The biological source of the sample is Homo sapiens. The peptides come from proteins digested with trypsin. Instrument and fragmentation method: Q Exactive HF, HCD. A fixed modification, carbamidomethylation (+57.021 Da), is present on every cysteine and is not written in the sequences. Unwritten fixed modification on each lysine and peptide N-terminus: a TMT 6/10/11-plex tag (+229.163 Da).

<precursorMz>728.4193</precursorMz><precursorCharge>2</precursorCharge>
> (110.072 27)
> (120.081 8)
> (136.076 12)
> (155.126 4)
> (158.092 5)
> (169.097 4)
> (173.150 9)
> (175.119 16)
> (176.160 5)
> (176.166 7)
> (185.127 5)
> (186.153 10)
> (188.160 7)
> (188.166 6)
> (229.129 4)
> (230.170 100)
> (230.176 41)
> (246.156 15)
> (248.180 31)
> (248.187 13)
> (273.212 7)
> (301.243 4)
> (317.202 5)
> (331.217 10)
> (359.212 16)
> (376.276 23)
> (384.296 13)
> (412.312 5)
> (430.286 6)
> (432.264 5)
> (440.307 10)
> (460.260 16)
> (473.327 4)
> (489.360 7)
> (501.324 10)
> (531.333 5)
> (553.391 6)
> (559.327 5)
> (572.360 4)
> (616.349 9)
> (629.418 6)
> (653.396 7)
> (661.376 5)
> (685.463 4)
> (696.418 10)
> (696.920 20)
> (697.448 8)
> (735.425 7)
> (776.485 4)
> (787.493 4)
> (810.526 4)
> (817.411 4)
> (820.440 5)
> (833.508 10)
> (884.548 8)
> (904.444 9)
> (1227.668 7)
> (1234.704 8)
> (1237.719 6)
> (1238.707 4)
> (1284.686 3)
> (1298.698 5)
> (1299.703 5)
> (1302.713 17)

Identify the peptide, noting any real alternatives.
ETVGFGM(ox)LK - confident

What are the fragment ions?
Imm-F: 120.081
tag ion: 230.170
a1: 331.217
b1: 359.212
y1: 376.276
a2: 432.264
b2: 460.260
y2: 489.360
a3: 531.333
b3: 559.327
b4: 616.349
y4-CH4SO: 629.418
precursor-CH4SO(2+): 696.418
y5-CH4SO: 776.485
b6: 820.440
y6-CH4SO: 833.508

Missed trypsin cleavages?
Count: 0.

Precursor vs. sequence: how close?
Using the theoretical m/z of 728.4177, one obtains an error of +2.2 ppm.